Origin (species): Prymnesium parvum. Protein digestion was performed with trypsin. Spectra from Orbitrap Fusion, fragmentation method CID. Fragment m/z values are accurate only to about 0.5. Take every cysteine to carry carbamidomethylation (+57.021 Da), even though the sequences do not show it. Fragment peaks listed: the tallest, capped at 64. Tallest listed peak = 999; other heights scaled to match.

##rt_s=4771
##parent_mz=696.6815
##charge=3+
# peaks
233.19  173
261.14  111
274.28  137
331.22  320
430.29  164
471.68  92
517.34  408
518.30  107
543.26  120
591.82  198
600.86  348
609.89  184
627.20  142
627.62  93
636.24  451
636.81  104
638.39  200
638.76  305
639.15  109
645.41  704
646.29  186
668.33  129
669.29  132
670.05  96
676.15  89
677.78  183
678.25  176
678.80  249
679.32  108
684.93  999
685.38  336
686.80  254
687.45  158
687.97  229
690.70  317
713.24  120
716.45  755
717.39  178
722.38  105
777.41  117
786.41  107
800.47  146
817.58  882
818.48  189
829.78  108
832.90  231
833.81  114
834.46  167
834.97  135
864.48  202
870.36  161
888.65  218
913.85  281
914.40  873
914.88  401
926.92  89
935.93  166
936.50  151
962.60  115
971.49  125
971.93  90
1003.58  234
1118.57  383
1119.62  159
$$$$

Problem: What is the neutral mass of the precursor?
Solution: Evaluating 3 × (m/z − 1.00728) gives 2087.023 Da.

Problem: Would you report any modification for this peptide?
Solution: No, there is none to report.

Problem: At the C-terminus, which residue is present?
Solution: It is lysine (K).

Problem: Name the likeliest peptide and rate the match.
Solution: QKEEGLDGLDDATAQSVLAK (99%)

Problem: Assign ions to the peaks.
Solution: 331.22 = y3, 430.29 = y4, 517.34 = y5, 518.30 = y5 M+1, 543.26 = b10^2+, 591.82 = b11-H2O^2+, 600.86 = b11^2+, 636.24 = b12^2+, 645.41 = y6, 646.29 = y6 M+1, 668.33 = b6-NH3, 677.78 = b13-H2O^2+, 685.38 = b6, 686.80 = b13^2+, 690.70 = prec-H2O^3+, 716.45 = y7, 717.39 = y7 M+1, 722.38 = b14^2+, 777.41 = b15-H2O^2+, 786.41 = b15^2+, 800.47 = b7 or y8-NH3, 817.58 = y8, 818.48 = y8 M+1, 888.65 = y9, 935.93 = b18^2+, 962.60 = b19-H2O^2+, 971.49 = b19^2+ or y19-H2O^2+, 1003.58 = y10, 1118.57 = y11, 1119.62 = y11 M+1

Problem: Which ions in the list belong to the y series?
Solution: y3, y4, y5, y6, y7, y8, y9, y10 and y11.

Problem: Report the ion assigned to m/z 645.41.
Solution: m/z 645.41 is due to y6, that is, the last 6 residues (QSVLAK), charge 1+.

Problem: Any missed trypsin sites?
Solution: The peptide has 1, after K2.